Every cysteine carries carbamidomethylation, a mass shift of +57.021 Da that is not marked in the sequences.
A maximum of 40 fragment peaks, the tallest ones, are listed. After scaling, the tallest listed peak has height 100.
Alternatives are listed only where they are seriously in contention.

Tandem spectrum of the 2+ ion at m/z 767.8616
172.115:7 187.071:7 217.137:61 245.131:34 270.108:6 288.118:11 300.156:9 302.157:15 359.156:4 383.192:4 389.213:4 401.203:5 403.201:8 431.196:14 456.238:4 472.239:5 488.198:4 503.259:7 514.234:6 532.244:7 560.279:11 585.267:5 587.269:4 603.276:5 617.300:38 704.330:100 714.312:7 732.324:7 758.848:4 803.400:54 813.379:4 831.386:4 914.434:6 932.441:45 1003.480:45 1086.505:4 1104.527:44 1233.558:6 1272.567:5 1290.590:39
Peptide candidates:
1. MLGETAEVSGGGGGGGAK (prob. 0.99)
Error: -0.4 ppm
Explained intensity: 94%
Backbone bonds with an ion: 11 of 17
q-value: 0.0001
Residues the ladder does not order: M1-L2, G14-K18
Peak identities: 389.213 (y5+); 503.259 (y7+ +GG); 560.279 (y8+ +G); 617.300 (y9+ +G); 704.330 (y10+ +S); 803.400 (y11+ +V); 932.441 (y12+ +E); 1003.480 (y13+ +A); 1104.527 (y14+ +T); 1233.558 (y15+ +E); 1290.590 (y16+ +G); 245.131 (b2+ +ML); 302.157 (b3+ +G); 431.196 (b4+ +E); 532.244 (b5+ +T); 603.276 (b6+ +A); 732.324 (b7+ +E); 831.386 (b8+ +V); 914.434 (y12-H2O+); 514.234 (b5-H2O+); 585.267 (b6-H2O+); 714.312 (b7-H2O+); 813.379 (b8-H2O+); 217.137 (a2+); 403.201 (a4+); 758.848 (precursor-H2O++); 187.071 (internal GE); 270.108 (internal GET-H2O); 288.118 (internal GET); 300.156 (internal LGE); 359.156 (internal GETA); 401.203 (internal LGET)

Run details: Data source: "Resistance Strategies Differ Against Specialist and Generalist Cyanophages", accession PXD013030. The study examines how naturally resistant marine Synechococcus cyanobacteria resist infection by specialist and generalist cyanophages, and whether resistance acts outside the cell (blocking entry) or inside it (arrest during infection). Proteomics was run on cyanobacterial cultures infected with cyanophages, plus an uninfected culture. Recorded for this sample: organism: Synechococcus; treatment: cyanophage infection. Enzyme used for proteolysis: trypsin. These are HCD spectra acquired on Q Exactive.